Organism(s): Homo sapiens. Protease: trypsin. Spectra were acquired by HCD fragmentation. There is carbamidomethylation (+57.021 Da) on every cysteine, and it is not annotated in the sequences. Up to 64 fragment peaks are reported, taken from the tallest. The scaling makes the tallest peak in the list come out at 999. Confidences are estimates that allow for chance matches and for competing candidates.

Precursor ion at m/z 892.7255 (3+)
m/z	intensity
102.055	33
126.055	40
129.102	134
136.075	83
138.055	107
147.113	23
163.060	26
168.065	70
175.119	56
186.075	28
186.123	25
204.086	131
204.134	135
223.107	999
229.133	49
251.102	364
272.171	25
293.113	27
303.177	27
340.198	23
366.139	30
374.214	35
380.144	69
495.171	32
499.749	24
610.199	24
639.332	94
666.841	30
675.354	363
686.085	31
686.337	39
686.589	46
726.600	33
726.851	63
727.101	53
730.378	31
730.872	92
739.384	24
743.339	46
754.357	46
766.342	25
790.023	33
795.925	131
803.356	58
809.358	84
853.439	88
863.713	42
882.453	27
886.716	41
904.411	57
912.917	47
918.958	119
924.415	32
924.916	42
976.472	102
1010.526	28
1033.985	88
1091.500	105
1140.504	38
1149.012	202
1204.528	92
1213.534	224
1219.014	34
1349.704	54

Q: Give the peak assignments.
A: y1 175.119, y3 303.177, y4 374.214, y6 639.332, y7 754.357, y8 882.453, y12 1349.704, y12^2+ 675.354, y13^2+ 739.384, y14^2+ 795.925, y15^2+ 853.439, y16^2+ 918.958, y17^2+ 976.472, y18^2+ 1033.985, y19^2+ 1091.500, y20^2+ 1149.012, y20^3+ 766.342, y21^2+ 1213.534, y21^3+ 809.358, y22^3+ 863.713, b2 251.102, b3 380.144, b4 495.171, b5 610.199, y12-NH3^2+ 666.841, y13-H2O^2+ 730.378, y13-NH3^2+ 730.872, y20-NH3^2+ 1140.504, y21-H2O^2+ 1204.528, a2 223.107, p-H2O^3+ 886.716, int YE 293.113, int PNK 340.198, imm(E) 102.055, imm(Y) 136.075

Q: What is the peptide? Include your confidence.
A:
  SYEDDDDMDLQPNKQKDQHAGAR (confidence 99%)